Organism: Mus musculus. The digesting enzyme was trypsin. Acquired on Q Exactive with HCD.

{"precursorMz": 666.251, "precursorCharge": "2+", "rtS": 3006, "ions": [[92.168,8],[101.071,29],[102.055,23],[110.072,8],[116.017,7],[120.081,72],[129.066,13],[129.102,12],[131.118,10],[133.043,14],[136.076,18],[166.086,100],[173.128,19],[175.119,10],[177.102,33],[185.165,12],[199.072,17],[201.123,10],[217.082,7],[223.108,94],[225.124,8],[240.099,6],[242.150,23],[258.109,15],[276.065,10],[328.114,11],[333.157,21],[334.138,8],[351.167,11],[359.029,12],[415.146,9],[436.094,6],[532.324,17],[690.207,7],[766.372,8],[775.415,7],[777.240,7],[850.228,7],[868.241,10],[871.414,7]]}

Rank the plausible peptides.
ESESC(cam)DC(cam)LQGF, probability 99%

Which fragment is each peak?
{"166.086": "y1", "223.108": "y2", "120.081": "imm(F)", "101.071": "imm(Q)", "102.055": "a1", "242.150": "int(LQ)", "333.157": "y3-H2O", "199.072": "b2-H2O", "133.043": "imm(C(cam))", "328.114": "b3-H2O", "351.167": "y3", "276.065": "int(C(cam)D)", "868.241": "b7", "415.146": "b4-H2O", "334.138": "y3-NH3", "850.228": "b7-H2O", "217.082": "b2", "690.207": "b6-H2O", "436.094": "int(C(cam)DC(cam))"}

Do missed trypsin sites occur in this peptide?
Zero.

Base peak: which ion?
m/z: 166.086 | Ion: y1 | Description: the last residue (F), charge 1+